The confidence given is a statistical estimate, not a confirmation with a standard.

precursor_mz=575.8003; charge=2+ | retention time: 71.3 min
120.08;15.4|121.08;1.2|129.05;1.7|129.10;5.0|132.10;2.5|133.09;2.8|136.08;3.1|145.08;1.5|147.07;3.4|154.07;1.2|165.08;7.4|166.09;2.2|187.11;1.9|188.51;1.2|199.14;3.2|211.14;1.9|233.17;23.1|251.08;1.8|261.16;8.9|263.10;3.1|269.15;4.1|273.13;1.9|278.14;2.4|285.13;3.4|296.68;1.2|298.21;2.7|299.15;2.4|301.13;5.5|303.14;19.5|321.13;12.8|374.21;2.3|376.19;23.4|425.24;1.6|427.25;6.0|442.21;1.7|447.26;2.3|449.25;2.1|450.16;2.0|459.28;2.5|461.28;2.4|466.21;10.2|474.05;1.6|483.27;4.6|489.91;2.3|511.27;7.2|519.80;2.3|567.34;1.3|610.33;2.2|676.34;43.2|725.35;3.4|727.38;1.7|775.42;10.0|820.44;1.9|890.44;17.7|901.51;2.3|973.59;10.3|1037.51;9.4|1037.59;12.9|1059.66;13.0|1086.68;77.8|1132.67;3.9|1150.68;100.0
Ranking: {"IFDVPLYHF": "99%"}
PTMs: none
Formula: C59H79N11O13
Calculated mass: 1149.5859 Da
Intensity explained: 35%
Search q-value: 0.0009
Protein: Retinoblastoma-like protein 2 (RBL2, Q08999)
Position in protein: 556-564
Measured neutral mass: 1149.586 Da
Labelled peaks: immonium Y at 136.08, y_1 at 166.09, a_2 at 233.17, b_2 at 261.16, y_2-H2O at 285.13, y_2 at 303.14, PLY internal at 374.21, b_3 at 376.19, DVPL internal at 425.24, y_3 at 466.21, PLYH internal at 511.27, y_5 at 676.34, y_6 at 775.42, y_7 at 890.44, y_8 at 1037.51

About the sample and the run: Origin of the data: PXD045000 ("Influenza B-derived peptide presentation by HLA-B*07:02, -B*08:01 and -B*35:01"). Sample species: Homo sapiens. The sample: strain: C1R.B*07:02; material: B-lymphoblastoid cells; genotype: transfected with HLA-B*07:02; treatment: uninfected; extract: HLA class I peptides immunopurified with W6/32 antibody; fraction: pool 8. Protease: none. Data were collected on Q Exactive.